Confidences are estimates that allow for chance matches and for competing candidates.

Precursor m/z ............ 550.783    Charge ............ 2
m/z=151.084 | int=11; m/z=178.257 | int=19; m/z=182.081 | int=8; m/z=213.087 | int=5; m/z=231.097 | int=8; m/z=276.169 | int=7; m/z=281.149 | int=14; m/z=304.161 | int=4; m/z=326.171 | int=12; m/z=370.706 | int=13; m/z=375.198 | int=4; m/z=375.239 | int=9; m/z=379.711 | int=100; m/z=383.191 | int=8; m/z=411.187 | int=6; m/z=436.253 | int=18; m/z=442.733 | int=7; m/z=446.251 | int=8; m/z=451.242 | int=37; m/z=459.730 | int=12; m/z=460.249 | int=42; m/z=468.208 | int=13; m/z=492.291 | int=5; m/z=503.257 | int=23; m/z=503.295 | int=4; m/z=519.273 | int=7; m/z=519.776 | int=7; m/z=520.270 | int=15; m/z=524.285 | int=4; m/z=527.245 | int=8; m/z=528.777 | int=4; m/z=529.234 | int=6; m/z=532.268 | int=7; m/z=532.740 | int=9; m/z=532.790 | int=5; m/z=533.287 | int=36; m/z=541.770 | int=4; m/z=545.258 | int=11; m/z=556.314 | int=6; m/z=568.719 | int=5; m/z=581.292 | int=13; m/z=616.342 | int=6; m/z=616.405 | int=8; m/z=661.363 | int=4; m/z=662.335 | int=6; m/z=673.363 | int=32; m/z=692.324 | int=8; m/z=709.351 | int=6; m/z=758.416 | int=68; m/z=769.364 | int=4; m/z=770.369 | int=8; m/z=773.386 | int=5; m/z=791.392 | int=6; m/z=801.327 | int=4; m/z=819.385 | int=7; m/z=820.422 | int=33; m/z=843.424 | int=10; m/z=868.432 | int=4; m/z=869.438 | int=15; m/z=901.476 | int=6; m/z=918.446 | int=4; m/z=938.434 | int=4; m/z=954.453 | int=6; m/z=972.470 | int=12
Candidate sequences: {"KETADFKVY": "99%"}
Mods: none
Molecular formula: C51H77N11O16
Calculated mass: 1099.5550 Da
Explained intensity: 26%
Bonds covered: 6 of 8
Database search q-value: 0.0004
Source protein: Filamin-A (FLNA, P21333)
Species: Homo sapiens
Precursor neutral mass: 1099.551 Da
Peak annotations: y1 182.081, y2 281.149, internal FKV 375.239, b8-18^2 451.242, b8^2 460.249, b5-18 527.245, b5 545.258, y4 556.314, b6 692.324, b7 820.422, y7 843.424, b8-18 901.476, y8-18 954.453, y8 972.470

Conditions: Species sampled: Homo sapiens. Experimental condition: material: brain tumor tissue; clinical group: medulloblastoma; extract: HLA class I immunoprecipitation (W6/32). No protease was used to prepare these peptides. Run on Orbitrap Fusion Lumos, fragmented with CID.